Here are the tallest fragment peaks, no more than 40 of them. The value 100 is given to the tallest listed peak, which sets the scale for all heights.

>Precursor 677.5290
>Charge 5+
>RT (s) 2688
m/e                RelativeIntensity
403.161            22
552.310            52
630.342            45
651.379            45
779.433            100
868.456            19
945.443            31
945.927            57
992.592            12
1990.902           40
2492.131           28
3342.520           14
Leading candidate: VPLGANVQIVMGDVTPASDLHHPFHLHGYDF
Reliability: low
Next best: none
Ions assigned:
945.44 y16++
1990.90 y17
2492.13 y22
552.31 b6
651.38 b7
779.43 b8
403.16 int(VMGD)

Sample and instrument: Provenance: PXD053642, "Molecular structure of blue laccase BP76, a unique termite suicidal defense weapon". Material from Neocapritermes taracua was analysed. Conditions of this sample: material: purified blue laccase BP76 protein; extract: LysC and trypsin digest. Enzyme used for proteolysis: trypsin. Data were collected on timsTOF SCP.